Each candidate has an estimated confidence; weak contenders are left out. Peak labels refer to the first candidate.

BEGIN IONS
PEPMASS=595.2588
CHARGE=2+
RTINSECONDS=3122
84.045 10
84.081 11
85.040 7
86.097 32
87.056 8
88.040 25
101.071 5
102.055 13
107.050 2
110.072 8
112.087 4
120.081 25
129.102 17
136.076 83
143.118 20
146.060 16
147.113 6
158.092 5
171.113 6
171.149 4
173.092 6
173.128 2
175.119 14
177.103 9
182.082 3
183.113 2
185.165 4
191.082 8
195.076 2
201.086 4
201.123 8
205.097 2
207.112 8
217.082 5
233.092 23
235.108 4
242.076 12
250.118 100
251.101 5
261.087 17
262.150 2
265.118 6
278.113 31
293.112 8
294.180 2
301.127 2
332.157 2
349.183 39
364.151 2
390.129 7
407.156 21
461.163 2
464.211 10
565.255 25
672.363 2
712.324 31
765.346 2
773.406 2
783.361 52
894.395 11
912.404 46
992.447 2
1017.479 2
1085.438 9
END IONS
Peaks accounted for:
175.119 y1 +R
262.150 y2 +S
349.183 y3 +S
464.211 y4 +D
565.255 y5 +T
712.324 y6 +F
783.361 y7 +A
912.404 y8 +E
278.113 b2 +NY
407.156 b3 +E
158.092 y1-17
332.157 y3-17
765.346 y7-18
894.395 y8-18
261.087 b2-17
390.129 b3-17
461.163 b4-17
87.056 a1
250.118 a2
173.092 int. EA-28
201.086 int. EA
217.082 int. TD
265.118 int. YE-28
293.112 int. YE
364.151 int. YEA
84.045 immonium E-18
88.040 immonium D
102.055 immonium E
112.087 immonium R-17
120.081 immonium F
136.076 immonium Y
Sequences that fit:
* NYEAFTDSSR [0.99]
PTMs: none | Formula: C50H72N14O20 | Calculated mass: 1188.5047 Da | Share of listed intensity explained: 71% | Taxon: Danio rerio | Neutral mass: 1188.503 Da

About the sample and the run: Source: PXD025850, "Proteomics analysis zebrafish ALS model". Taxon: Danio rerio. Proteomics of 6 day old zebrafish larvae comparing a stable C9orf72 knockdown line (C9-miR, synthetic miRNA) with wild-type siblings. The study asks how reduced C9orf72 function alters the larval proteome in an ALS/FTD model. Larvae lysed, TCA/acetone precipitation, urea, DTT reduction, iodoacetamide alkylation, trypsin digestion, C18 ZipTip cleanup; Easy-nLC II nanoLC on C18 column coupled to Q Exactive, data-dependent top17, 140 min gradient. Conditions of this sample: material: whole larvae; time: 6 days post fertilization. Protease: trypsin. Measurements were performed with Q Exactive as the instrument.